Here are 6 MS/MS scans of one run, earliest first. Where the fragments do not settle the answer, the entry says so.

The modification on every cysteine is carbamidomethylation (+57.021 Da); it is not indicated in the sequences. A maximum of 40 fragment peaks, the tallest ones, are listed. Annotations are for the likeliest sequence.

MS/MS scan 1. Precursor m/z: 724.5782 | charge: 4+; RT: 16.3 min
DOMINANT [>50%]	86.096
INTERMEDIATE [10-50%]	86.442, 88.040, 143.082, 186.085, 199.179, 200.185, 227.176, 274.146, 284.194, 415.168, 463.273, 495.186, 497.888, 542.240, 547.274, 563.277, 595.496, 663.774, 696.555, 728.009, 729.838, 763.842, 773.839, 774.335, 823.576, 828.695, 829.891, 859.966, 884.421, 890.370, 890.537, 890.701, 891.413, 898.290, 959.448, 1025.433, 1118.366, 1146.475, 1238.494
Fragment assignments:
86.096: imm(L/I)
88.040: imm(D)
199.179: a2
200.185: a2 isotope
227.176: b2
274.146: y5²⁺
284.194: b3
547.274: y5
563.277: y10-NH3²⁺
763.842: y14-H2O²⁺
890.370: y24³⁺
1146.475: y20-NH3²⁺
1238.494: b11
Peptide call: LLGESSFNCDDISEGENKHSEPSTSR (low)
Observed mass: 2894.284 Da

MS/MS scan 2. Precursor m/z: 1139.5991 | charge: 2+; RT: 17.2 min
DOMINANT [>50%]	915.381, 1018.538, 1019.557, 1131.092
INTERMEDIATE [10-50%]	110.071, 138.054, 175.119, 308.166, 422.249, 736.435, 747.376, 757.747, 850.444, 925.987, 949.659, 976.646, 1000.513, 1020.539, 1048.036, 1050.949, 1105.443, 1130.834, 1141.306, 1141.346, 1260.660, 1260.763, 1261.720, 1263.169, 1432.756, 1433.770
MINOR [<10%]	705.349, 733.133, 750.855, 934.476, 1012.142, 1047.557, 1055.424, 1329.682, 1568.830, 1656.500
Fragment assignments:
110.071: imm(H)
175.119: y1
747.376: b7
925.987: y17-NH3²⁺
934.476: y17²⁺
1000.513: y9-H2O
1018.538: y9
1047.557: y19²⁺
1131.092: parent-NH3²⁺
1260.660: b12
1432.756: y13
Peptide call: IAPEQHAVLVSDPPLSPHTNR (high)
Modified residues: none | Protein: Actin-like protein 7A (ACTL7A, F6R304) | Observed mass: 2277.184 Da | Stretches of unproven order: I1-A2, P3-E4, Q5-A7, L9-D12, P13-N20

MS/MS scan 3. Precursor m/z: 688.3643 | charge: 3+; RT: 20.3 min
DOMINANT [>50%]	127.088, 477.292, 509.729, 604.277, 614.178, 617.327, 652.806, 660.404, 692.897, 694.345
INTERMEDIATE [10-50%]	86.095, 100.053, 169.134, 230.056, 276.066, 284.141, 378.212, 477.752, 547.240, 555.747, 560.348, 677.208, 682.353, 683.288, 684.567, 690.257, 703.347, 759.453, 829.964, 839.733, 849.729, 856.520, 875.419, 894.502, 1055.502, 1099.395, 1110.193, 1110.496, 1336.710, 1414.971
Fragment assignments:
86.095: imm(L/I)
276.066: b2
477.292: y9²⁺
547.240: b9-NH3²⁺
555.747: b9²⁺
604.277: b10²⁺
652.806: b11²⁺
660.404: y6
682.353: parent-H2O³⁺
856.520: y8
894.502: y16²⁺
1110.496: b9
Peptide call: CDLHRLEEGPPVTAVLTR (high)
Modified residues: only the fixed ones | Protein: Pyruvate dehydrogenase E1 component subunit alpha (PDHA2, A0A5F5PZG6) | Observed mass: 2062.071 Da | Stretches of unproven order: C1-D2, L3-G9, T13-R18

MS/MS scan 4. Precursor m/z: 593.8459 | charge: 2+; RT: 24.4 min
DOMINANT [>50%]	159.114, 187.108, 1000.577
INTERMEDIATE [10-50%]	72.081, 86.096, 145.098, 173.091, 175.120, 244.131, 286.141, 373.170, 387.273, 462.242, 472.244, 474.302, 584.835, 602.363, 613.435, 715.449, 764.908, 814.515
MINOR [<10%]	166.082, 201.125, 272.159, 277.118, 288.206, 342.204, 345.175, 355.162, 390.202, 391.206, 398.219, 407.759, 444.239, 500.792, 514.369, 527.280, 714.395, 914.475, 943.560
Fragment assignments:
72.081: imm(V)
86.096: imm(L/I)
159.114: a2
175.120: y1
187.108: b2
244.131: b3
286.141: internal-VGE
288.206: y2
342.204: internal-EVL
345.175: a4
355.162: b4-H2O
373.170: b4
387.273: y3
407.759: y7²⁺
472.244: b5
474.302: y4
500.792: y9²⁺
584.835: parent-H2O²⁺
602.363: y5
715.449: y6
814.515: y7
943.560: y8
1000.577: y9
Peptide call: SVGEVLQSVLR (very high)
Modified residues: none | Protein: A-kinase anchoring protein 3 (AKAP3, A0A3Q2HIA1) | Observed mass: 1185.677 Da | Stretches of unproven order: S1-V2

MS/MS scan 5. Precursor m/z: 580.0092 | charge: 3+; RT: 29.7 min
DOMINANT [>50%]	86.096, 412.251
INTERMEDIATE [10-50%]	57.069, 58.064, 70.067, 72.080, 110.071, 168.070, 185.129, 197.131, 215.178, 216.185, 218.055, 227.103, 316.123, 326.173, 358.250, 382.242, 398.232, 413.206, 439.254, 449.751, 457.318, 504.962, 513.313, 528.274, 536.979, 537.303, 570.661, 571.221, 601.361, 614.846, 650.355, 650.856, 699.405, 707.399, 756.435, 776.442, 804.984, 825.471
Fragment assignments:
70.067: imm(P)
72.080: imm(V)
86.096: imm(L/I)
185.129: b2
513.313: y5
699.405: y7
825.471: b8
Peptide call: ALEADLVLLTVSGPALR (high)
Modified residues: none | Protein: L-amino-acid oxidase (IL4I1, A0A5F5PJ15) | Observed mass: 1737.006 Da | Stretches of unproven order: A1-L2, E3-L8, L9-T10, V11-S12, G13-R17

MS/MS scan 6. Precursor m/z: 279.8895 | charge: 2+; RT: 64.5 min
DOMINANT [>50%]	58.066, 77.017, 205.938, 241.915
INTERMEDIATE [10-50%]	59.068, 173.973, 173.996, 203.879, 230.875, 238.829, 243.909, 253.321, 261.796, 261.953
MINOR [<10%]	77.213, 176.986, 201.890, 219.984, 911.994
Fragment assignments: no ion series assigned
Peptide call: unassigned
Observed mass: 557.764 Da

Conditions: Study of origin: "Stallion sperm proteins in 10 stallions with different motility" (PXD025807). Sample species: Equus caballus. The sample: material: spermatozoa; method: reversed-phase UHPLC, positive ESI, Q-TOF, auto MS/MS, label-free. For digestion, trypsin was used. The method of fragmentation was CID.